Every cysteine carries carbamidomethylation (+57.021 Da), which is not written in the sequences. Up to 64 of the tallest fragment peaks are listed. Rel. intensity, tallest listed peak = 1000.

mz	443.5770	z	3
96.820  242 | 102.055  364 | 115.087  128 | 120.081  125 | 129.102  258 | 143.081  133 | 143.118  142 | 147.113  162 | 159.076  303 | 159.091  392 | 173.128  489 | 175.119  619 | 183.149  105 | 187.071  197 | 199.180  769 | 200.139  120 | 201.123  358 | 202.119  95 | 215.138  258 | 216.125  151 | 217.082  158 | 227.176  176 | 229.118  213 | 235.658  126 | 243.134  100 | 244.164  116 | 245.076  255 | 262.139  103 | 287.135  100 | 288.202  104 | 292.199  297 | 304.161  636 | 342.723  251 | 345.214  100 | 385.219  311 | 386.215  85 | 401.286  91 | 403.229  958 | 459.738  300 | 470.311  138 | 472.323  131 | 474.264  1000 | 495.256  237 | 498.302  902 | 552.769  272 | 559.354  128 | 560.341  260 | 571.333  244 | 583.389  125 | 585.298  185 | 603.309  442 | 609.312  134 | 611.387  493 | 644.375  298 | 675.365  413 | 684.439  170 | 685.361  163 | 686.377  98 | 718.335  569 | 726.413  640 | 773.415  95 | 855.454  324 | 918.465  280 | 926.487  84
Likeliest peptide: LRDLLDEAVER [high, 99%]
Formula: C56H97N17O20
Bonds covered: 8 of 10
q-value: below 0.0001
Order taken from the database: L1-D3
Annotated peaks: {"102.055": "immonium E", "175.119": "y1", "199.180": "LL-CO internal", "201.123": "DL-CO internal", "202.119": "y3 2+", "217.082": "DE-CO internal", "227.176": "LL internal", "229.118": "DL internal", "245.076": "DE internal", "287.135": "y2-NH3", "304.161": "y2", "385.219": "b3", "403.229": "y3", "470.311": "a4", "474.264": "y4", "498.302": "b4", "583.389": "a5", "585.298": "y5-H2O", "603.309": "y5", "611.387": "b5", "718.335": "y6", "726.413": "b6", "855.454": "b7", "926.487": "b8"}

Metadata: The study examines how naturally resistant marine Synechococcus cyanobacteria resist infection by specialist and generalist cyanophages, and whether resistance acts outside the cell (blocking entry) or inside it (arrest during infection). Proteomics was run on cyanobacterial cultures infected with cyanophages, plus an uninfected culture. Recorded for this sample: organism: Synechococcus; treatment: cyanophage infection. Protease used: trypsin. The peptide ions were fragmented by HCD; the mass spectrometer was Q Exactive.